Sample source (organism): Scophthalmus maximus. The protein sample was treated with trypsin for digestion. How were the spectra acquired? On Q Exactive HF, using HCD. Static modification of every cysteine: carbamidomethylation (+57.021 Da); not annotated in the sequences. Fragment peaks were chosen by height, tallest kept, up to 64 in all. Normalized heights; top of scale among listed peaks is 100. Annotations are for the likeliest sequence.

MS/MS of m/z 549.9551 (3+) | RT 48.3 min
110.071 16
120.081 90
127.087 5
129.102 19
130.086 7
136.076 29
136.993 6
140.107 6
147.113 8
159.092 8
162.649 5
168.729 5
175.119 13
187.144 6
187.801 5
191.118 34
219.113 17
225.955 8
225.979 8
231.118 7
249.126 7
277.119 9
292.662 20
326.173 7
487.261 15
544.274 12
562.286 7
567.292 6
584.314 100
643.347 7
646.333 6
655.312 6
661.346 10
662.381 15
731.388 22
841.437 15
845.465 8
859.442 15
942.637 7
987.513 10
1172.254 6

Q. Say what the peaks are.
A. 584.314 (y5); 120.081 (F immonium); 191.118 (a2); 731.388 (y6); 292.662 (y5++); 219.113 (b2); 487.261 (y4); 841.437 (y7-H2O); 859.442 (y7); 175.119 (y1); 544.274 (prec-NH3+++); 987.513 (y8); 661.346 (b6); 277.119 (int(FE)); 562.286 (b5); 643.347 (b6-H2O); 567.292 (y5-NH3)

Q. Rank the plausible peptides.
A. AFETLVQQFPQSPR
Confidence in the match: almost certain, 99%

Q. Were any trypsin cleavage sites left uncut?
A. No, none.

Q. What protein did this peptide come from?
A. Uncharacterized protein (F2P81_019684, A0A6A4S698), residues 852 to 865; it is shared, with other genes numbering 1.

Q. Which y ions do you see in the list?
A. y1, y4, y5, y6, y7 and y8.

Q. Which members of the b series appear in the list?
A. b2, b5 and b6.